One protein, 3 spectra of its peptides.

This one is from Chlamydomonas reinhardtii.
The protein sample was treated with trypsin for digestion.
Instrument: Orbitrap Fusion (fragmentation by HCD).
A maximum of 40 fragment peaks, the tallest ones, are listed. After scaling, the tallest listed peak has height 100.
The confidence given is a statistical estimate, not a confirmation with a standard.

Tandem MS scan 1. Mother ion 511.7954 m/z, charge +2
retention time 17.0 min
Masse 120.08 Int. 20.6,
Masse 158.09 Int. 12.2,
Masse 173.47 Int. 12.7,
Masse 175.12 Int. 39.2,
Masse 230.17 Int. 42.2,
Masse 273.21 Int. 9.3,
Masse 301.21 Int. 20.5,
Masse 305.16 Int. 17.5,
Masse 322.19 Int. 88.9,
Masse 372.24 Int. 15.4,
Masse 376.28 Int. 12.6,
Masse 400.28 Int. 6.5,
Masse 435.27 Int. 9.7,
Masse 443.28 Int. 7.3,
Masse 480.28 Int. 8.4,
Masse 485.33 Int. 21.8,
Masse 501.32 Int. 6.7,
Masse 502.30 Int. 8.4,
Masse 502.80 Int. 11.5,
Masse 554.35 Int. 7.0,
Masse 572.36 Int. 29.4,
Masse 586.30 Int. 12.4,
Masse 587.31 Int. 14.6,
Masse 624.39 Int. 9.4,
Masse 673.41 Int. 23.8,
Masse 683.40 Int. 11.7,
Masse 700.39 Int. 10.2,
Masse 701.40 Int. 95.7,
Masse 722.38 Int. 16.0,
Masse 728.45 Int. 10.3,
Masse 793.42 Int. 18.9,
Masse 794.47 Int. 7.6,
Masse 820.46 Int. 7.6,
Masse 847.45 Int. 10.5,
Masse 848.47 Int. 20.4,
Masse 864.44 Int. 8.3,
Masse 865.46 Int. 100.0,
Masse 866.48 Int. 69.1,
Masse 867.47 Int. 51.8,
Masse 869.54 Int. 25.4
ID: [+229.1629]-AALSEFR [very high, 99%]
Peak identities: 120.08: immonium F; 158.09: y1-NH3; 175.12: y1; 230.17: intact tag; 273.21: a1; 301.21: b1; 305.16: y2-NH3; 322.19: y2; 372.24: b2; 485.33: b3; 502.80: prec-H2O^2; 554.35: b4-H2O; 572.36: b4; 673.41: a5; 683.40: b5-H2O; 701.40: b5; 722.38: y6; 848.47: b6

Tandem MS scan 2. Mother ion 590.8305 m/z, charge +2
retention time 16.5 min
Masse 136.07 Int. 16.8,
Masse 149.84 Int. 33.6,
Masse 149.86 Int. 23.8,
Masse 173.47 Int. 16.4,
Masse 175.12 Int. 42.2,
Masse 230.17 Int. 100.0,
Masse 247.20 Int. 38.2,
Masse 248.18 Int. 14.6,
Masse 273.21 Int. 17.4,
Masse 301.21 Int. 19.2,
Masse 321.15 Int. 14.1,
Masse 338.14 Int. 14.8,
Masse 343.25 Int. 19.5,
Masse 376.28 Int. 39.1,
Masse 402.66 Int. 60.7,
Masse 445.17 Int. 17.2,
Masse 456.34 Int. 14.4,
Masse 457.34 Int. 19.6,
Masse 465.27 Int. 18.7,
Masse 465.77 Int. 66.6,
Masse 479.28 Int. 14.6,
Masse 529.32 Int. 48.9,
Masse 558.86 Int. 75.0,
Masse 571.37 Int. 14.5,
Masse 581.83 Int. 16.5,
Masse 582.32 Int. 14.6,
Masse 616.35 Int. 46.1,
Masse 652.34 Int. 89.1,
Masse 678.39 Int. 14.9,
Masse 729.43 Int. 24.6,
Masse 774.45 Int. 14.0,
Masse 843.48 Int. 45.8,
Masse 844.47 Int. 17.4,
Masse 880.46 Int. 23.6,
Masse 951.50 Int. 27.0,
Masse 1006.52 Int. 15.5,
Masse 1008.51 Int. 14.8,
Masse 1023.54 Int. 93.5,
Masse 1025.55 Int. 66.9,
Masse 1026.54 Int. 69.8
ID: [+229.1629]-ALDSINYR [very high, 98%]
Peak identities: 136.07: immonium Y; 175.12: y1; 230.17: intact tag; 273.21: a1; 301.21: b1; 321.15: y2-NH3; 529.32: b3; 581.83: prec-H2O^2; 582.32: prec-NH3^2; 616.35: b4; 652.34: y5; 729.43: b5; 843.48: b6; 880.46: y7; 1006.52: b7

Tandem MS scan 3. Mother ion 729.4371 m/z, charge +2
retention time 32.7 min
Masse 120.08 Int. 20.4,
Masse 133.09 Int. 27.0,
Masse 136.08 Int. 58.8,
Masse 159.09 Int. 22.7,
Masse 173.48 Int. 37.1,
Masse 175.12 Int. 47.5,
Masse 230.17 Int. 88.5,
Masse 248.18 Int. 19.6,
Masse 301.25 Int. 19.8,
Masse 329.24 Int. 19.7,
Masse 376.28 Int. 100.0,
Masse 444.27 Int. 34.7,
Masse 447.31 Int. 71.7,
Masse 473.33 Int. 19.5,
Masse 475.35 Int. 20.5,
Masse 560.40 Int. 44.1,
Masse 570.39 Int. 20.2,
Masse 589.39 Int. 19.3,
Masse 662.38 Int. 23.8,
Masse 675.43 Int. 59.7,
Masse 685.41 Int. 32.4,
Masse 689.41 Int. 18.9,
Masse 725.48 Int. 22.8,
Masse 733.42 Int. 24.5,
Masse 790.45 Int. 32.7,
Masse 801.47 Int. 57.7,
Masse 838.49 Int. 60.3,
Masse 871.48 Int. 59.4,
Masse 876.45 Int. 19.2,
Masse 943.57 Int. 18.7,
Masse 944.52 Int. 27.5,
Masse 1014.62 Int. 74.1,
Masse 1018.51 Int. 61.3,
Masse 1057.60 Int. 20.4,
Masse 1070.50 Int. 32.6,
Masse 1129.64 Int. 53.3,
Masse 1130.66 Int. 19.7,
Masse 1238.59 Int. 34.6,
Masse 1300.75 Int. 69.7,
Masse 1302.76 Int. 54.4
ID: [+229.1629]-VDAFAGPGLLLR [very high, 99%]
Peak identities: 120.08: immonium F; 175.12: y1; 230.17: intact tag; 301.25: a1; 329.24: b1; 444.27: b2; 662.38: b4; 725.48: y7; 733.42: b5; 790.45: b6; 943.57: y9; 944.52: b8; 1014.62: y10; 1057.60: b9; 1129.64: y11
Likely interfering peptide: [+229.1629]-INLDGEM[+15.9949]YGLYDLAK[+229.1629], charge 3, m/z 730.39; its peaks: 560.40: y3; 570.39: b3; 675.43: y4; 838.49: y5; 871.48: b6

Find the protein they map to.
S1 motif domain-containing protein (CHLRE_10g428750v5, A0A2K3D9Q2).